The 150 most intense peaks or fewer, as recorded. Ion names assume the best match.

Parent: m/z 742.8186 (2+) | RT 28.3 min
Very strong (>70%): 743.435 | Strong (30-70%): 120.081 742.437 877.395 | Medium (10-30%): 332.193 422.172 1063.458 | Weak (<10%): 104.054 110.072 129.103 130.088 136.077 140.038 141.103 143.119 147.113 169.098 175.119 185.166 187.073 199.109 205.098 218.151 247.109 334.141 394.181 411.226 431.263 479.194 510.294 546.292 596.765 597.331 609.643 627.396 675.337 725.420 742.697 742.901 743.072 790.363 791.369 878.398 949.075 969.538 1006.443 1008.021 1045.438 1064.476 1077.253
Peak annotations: y1 147.113 | y2 218.151 | y3 332.193 | y4 431.263 | y5 546.292 | y6 675.337 | y7 790.363 | y8 877.395 | y9 1006.443 | y10 1063.458 | b3 422.172 | b4 479.194 | y1-18 129.103 | y1-17 130.088 | y10-18 1045.438 | y11-18^2 596.765 | a2 247.109 | a3 394.181 | int. GE 187.073 | int. FG 205.098 | int. FGE 334.141 | Imm-F 120.081 | Imm-Y 136.077 | y7 isotope 791.369 | y8 isotope 878.398
Candidate: (pyro)-QYFGESDEDVNAK
ID confidence: 99%
Competing matches: none close
Mods: cyclisation to pyroglutamate on the N-terminus
Precursor mass error: +8.3 ppm
Backbone bonds with an ion: 10 of 12
Protein match: Triosephosphate isomerase (tpiA, A0A1M6C4Q7)
Precursor neutral mass: 1483.623 Da
Stretches of unproven order: Q1-F3

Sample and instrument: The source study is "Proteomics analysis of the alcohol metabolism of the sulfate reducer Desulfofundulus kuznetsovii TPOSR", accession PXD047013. The sample was taken from Desulfofundulus sp. TPOSR. Conditions of this sample: strain: TPOSR (DSM 110707); genome: GCF_011393055.1; material: cells; treatment: lactate (20 mM) as electron donor; time: mid-exponential phase. Cleavage enzyme: trypsin. Fragment spectra were generated by HCD and measured on Orbitrap Exploris 480.